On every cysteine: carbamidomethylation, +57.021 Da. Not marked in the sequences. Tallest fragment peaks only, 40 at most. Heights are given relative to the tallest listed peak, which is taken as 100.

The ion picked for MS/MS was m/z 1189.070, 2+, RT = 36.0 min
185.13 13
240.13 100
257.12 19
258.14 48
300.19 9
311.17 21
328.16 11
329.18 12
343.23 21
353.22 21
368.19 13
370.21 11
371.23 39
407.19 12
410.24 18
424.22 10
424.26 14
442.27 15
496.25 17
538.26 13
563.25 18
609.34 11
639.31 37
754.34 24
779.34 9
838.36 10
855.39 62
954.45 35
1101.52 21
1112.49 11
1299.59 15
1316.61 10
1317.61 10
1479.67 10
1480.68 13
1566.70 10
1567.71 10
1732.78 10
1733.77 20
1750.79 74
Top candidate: ASVIAGQPSSYQSFVTDTNNYK [0.99]
Formula: C104H157N27O37
Monoisotopic mass: 2376.1234 Da
Bonds covered: 14 of 21
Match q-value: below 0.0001
Protein: Endonuclease/exonuclease/phosphatase (Fjoh_0074, A5FNW0)
Observed mass: 2376.125 Da
Residues the ladder does not order: A1-V3, G6-Q7, P8-S9, Q12-S13, N20-K22
Assignments: 185.13 internal IA, 240.13 b3-H2O, 257.12 internal AGQ, 258.14 b3, 300.19 internal SVI, 343.23 a4, 353.22 b4-H2O, 370.21 internal IAGQ, 371.23 b4, 407.19 y3-NH3, 424.22 y3, 424.26 b5-H2O, 442.27 b5, 538.26 y4, 563.25 internal PSSYQ, 609.34 b7-H2O, 639.31 y5, 754.34 y6, 838.36 y7-NH3, 855.39 y7, 954.45 y8, 1101.52 y9, 1299.59 y11-NH3, 1316.61 y11, 1317.61 y11 isotope, 1479.67 y12, 1480.68 y12 isotope, 1566.70 y13, 1567.71 y13 isotope, 1732.78 y15-H2O, 1733.77 y15-NH3, 1750.79 y15

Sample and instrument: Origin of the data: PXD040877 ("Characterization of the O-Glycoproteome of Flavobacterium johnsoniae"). In terms of species, the sample is from Flavobacterium johnsoniae UW101. The sample: strain: UW101; extract: SDS-PAGE gel bands, trypsin digest. Proteolysis: trypsin. Acquired on Orbitrap Fusion Lumos.